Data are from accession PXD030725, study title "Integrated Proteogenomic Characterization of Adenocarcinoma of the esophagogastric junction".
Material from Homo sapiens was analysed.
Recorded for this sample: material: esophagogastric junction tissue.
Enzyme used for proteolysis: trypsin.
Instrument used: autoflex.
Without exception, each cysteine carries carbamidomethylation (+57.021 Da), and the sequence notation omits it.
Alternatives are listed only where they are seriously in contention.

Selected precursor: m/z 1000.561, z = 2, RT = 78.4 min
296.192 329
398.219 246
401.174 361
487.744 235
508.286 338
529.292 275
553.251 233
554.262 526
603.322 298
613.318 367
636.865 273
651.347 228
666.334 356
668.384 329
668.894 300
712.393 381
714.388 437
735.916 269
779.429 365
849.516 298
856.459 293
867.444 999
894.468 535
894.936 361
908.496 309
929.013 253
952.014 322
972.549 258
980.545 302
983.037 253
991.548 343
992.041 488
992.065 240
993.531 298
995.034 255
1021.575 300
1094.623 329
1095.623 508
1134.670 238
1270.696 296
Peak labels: y(4) = 553.251; y(5) +L = 666.334; y(6) +L = 779.429; y(10) = 1270.696; y(12) 2+ +TV = 735.916; y(15) 2+ +TES = 894.468; b(8) = 867.444; b(9) +L = 980.545; b(3)-H2O = 296.192; b(6)-H2O = 613.318; b(7)-H2O = 712.393; p-H2O 2+ = 991.548; p-NH3 2+ = 992.041
Rank 1: VITESTVHLIQLLENYK (0.99)
Mods: none
Chemical formula: C91H150N22O28
Bond coverage: 8 of 16
Order not shown by the fragments: V1-I2, T3-S5, T6-V7, I10-Q11, E14-K17